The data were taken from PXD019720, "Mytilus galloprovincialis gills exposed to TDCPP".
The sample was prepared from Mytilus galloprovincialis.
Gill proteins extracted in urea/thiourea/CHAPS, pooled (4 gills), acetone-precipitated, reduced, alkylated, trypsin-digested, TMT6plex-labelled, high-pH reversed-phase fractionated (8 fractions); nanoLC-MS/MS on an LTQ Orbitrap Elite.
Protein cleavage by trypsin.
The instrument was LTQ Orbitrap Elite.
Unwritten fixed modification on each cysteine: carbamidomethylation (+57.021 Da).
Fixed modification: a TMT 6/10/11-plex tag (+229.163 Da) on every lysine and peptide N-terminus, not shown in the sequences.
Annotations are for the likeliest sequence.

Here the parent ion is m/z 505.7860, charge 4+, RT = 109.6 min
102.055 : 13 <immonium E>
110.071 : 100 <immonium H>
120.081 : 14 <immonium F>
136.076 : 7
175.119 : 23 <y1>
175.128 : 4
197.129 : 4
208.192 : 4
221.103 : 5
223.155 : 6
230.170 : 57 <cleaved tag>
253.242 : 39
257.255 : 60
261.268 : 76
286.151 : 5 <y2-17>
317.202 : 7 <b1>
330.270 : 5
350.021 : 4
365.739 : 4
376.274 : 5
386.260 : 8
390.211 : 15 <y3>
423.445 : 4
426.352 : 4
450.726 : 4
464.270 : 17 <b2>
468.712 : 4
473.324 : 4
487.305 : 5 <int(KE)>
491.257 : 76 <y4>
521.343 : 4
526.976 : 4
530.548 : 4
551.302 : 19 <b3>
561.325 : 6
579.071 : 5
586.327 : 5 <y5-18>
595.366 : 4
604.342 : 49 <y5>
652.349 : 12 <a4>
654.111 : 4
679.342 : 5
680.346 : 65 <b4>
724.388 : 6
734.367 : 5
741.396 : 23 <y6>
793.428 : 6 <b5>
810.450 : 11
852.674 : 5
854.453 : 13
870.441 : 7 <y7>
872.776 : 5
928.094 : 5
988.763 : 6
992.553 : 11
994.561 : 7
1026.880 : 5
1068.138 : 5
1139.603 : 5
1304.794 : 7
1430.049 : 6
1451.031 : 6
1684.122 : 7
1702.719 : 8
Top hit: SFSEIKEHLTSQR - firm, 99%
PTMs: only the fixed ones
Share of listed intensity explained: 56%
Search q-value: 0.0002
From protein: Uncharacterized protein (MGAL_10B005902, A0A8B6GYD3)
Position in protein: 938-950
Organism: Mytilus galloprovincialis
Neutral mass: 2019.115 Da